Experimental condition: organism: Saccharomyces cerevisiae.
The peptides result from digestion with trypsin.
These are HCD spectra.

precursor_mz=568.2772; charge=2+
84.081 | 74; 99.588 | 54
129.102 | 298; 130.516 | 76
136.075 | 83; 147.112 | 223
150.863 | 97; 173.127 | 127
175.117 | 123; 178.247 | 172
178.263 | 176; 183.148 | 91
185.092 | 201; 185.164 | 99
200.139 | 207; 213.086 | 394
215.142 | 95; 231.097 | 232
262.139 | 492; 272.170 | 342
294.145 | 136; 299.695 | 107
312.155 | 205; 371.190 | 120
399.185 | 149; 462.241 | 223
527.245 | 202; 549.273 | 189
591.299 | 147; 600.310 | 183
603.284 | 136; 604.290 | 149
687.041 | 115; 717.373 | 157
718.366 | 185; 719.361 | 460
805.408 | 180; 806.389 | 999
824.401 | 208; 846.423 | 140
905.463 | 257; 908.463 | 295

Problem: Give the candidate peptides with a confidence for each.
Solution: ETVSGAETVN(+0.98)K
Probability correct: 99%

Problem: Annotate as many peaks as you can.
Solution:
y1 +K 147.11
y2 +N(+0.98) 262.14
y5 +ETV 591.30
y7 +GA 719.36
y8 +S 806.39
y9 +V 905.46
b2 +ET 231.10
y1-H2O 129.10
b2-H2O 213.09
b3-H2O 312.16
b4-H2O 399.19
b6-H2O 527.25
imm K-NH3 84.08